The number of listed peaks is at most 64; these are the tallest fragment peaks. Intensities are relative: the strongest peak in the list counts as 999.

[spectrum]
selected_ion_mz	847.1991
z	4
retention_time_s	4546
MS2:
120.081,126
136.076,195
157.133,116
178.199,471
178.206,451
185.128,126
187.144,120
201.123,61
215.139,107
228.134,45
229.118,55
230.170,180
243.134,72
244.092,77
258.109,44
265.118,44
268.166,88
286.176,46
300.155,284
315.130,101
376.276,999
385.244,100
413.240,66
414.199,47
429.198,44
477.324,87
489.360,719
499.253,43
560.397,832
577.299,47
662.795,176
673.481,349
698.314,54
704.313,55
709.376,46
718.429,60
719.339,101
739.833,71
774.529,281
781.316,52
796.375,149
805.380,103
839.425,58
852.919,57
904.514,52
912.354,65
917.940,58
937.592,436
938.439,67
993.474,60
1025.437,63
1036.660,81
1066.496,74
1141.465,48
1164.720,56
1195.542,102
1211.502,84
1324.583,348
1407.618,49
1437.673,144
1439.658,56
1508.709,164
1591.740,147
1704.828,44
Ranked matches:
1) LADLMEQHQEELATIEALDAGAVYTLALK[TMT6plex] (secure)
Share of listed intensity explained: 77%; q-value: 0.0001; Order not shown by the fragments: L1-A2, M5-H8, I15-A20, G21-A22
Fragment assignments:
376.276	y1 +K[TMT6plex]
489.360	y2 +L
560.397	y3 +A
673.481	y4 +L
774.529	y5 +T
937.592	y6 +Y
1036.660	y7 +V
1164.720	y9 +GA
185.128	b2 +LA
300.155	b3 +D
413.240	b4 +L
938.439	b8
1066.496	b9 +Q
1195.542	b10 +E
1324.583	b11 +E
662.795	b11++
1437.673	b12 +L
719.339	b12++
1508.709	b13 +A
805.380	b14++ +T
1591.740	b14-H2O
796.375	b14-H2O++
1704.828	b15-H2O
852.919	b15-H2O++
157.133	a2
385.244	a4
187.144	internal TI-CO
201.123	internal DL-CO
215.139	internal TI
228.134	internal GAV
229.118	internal DL
243.134	internal EL
244.092	internal DAG
258.109	internal EQ
265.118	internal YT
268.166	internal LAT-H2O
286.176	internal LAT
315.130	internal DAGA
429.198	internal EALD
136.076	immonium Y
230.170	tag ion

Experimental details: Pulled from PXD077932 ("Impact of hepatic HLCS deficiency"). The sample is from Mus musculus. Sample details: run type: fraction series; material: liver; genotype: Hlcs floxed; time: 24 h fasted; tmt mix: eGFP-injected control and iCre-injected Hlcs liver knockout; fraction: 1. Proteolysis was carried out with trypsin. Instrument: Orbitrap Fusion Lumos; fragmentation: HCD.